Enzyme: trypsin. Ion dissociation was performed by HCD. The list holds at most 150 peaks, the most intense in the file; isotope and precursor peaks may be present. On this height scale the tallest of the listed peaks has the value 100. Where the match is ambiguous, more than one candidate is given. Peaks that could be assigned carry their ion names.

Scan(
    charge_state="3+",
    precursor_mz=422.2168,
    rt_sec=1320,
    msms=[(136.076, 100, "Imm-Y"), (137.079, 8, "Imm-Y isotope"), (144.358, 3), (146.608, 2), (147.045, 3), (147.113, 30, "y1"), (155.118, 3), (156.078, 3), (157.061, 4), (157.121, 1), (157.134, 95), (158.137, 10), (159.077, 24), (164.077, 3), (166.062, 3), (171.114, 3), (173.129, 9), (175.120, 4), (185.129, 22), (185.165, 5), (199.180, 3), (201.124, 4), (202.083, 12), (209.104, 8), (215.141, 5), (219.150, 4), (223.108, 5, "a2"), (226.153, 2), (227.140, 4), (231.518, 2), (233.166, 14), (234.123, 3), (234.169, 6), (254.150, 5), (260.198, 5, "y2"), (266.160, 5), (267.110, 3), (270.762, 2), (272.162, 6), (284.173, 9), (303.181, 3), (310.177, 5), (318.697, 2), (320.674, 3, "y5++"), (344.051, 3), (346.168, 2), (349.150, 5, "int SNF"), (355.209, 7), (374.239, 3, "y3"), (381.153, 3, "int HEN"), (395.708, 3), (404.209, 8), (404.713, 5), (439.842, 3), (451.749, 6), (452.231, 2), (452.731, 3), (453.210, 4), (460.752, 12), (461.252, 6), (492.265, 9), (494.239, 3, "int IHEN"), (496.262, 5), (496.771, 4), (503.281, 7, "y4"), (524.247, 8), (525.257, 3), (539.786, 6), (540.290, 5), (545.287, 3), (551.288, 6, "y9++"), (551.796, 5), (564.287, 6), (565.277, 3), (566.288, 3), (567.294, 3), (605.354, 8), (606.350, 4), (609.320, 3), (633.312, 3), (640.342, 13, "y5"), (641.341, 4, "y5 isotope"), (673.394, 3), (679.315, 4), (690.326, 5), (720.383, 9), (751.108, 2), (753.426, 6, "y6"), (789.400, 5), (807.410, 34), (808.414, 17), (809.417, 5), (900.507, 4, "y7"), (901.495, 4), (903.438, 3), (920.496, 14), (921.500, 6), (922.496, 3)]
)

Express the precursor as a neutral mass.
(m/z − 1.00728) × 3 = 1263.629 Da.

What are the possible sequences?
{"YSNFIHENIK": 0.99}

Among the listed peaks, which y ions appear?
y1, y2, y3, y4, y5, y6, y7 and y9.